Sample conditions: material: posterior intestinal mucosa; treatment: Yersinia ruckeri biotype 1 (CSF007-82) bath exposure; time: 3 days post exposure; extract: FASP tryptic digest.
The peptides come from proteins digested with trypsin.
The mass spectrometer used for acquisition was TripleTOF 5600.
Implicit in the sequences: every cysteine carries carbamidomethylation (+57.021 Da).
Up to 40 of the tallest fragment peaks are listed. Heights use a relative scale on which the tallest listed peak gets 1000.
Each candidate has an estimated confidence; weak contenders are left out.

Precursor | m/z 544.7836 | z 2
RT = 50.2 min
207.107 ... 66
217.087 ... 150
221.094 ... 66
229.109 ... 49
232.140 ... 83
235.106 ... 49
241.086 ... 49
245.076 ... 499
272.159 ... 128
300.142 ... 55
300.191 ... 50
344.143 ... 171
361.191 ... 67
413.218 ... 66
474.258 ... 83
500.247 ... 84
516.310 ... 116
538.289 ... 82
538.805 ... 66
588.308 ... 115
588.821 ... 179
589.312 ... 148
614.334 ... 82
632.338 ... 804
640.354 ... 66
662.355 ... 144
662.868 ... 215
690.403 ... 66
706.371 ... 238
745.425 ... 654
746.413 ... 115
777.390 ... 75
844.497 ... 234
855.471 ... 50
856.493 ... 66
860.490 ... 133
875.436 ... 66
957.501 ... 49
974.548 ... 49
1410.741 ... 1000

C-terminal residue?
Arginine [R].

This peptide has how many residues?
Residues: 10.

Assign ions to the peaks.
232.140 -> y2 +GR, 474.258 -> y4 +LE, 632.338 -> y6 +SA, 745.425 -> y7 +I, 844.497 -> y8 +V, 245.076 -> b2 +DE, 344.143 -> b3 +V, 614.334 -> y6-18, 272.159 -> internal ISA, 300.191 -> internal VIS

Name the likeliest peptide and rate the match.
- DEVISALEGR (99%)

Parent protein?
aromatase (GSONMT00077672001, A0A060W1G3), residues 353 to 362 (other genes whose proteins hold it: 12).

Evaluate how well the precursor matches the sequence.
The calculated m/z equals 544.7828; accordingly, the error equals +1.6 ppm.

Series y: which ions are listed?
y2, y4, y6, y7 and y8.